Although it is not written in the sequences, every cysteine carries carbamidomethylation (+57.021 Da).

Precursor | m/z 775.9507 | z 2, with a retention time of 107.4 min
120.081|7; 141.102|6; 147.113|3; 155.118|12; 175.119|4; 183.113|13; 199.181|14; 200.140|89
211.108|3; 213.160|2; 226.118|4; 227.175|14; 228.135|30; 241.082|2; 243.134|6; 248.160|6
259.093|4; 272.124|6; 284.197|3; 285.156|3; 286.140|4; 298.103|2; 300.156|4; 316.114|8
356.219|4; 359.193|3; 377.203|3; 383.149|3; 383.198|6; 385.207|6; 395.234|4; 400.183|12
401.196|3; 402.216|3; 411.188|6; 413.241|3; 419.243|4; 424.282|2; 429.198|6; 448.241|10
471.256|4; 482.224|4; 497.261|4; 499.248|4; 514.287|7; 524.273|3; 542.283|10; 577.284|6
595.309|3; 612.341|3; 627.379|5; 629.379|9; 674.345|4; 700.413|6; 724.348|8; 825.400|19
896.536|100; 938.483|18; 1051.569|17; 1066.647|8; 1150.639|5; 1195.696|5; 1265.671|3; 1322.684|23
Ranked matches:
* LLEEGIPVAPLPFR	high
Mods: none; Share of listed intensity explained: 36%; Backbone bonds with an ion: 9 of 13; From protein: DUF1178 family protein (Pden_2570, A1B563); Residues: 120-133; Order taken from the database: P7-V8, P10-L11, P12-F13
Peak identities: 120.081 = imm F, 175.119 = y1, 199.181 = a2, 227.175 = b2, 298.103 = internal EEG-H2O, 300.156 = internal EGI, 316.114 = internal EEG, 356.219 = b3, 402.216 = y3-NH3, 419.243 = y3, 429.198 = internal LEEG, 514.287 = a5, 524.273 = b5-H2O, 542.283 = b5, 629.379 = y5, 700.413 = y6, 896.536 = y8, 1066.647 = y10, 1195.696 = y11
Probable co-eluting peptide: NIGDVLITFEAETK (2+), giving 147.113 = y1, 228.135 = b2, 248.160 = y2, 285.156 = b3, 377.203 = y3, 400.183 = b4, 448.241 = y4, 499.248 = b5, 577.284 = y5, 612.341 = b6, 724.348 = y6, 825.400 = y7, 938.483 = y8, 1051.569 = y9, 1150.639 = y10, 1265.671 = y11, 1322.684 = y12

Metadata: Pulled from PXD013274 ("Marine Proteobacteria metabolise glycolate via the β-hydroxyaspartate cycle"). The biological source of the sample is Paracoccus denitrificans PD1222. Recorded for this sample: strain: PD1222; material: cells; time: mid-exponential phase; extract: SDS lysate, tryptic peptides (SP3). Proteolytic enzyme: trypsin. The peptides were measured on Q Exactive.